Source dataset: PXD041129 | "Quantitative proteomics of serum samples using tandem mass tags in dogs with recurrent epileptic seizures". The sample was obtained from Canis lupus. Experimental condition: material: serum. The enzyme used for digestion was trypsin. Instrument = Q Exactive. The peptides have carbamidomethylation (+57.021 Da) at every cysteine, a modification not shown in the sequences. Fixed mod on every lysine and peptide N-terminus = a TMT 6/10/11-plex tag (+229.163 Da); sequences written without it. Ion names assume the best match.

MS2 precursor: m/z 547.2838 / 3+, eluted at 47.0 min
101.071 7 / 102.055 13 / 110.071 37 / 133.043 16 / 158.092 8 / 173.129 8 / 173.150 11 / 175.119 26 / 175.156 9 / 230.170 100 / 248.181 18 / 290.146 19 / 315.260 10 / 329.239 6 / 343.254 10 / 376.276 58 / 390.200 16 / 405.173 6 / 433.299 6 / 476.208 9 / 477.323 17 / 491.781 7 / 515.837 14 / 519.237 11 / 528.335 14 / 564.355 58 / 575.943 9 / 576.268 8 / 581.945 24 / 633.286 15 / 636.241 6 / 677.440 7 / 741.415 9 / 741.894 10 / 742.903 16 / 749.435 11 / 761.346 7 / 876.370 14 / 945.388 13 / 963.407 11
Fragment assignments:
Imm-Q 101.071
Imm-E 102.055
Imm-C(cam) 133.043
intact tag 230.170
y(1) 376.276
b(1) 390.200
y(2) 477.323
b(2) 519.237
y(3) 564.355
b(3) 633.286
y(4) 677.440
b(4) 761.346
b(5) 876.370
b(6)-H2O 945.388
b(6) 963.407
Top hit: CENQDSISTK
Confidence in the match: confident, 99%
Also possible: none found
Modifications: only the fixed ones; Calculated monoisotopic mass: 1638.8289 Da; Precursor mass error: +0.4 ppm; Matched intensity: 54%; Bond coverage: 9 of 9; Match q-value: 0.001; Source protein: Albumin (ALB, P49822); Protein positions: 289-298; Taxon: Canis lupus; Observed mass: 1638.830 Da; Specificity: one end was not made by the enzyme; Order not fixed by the main ion series: none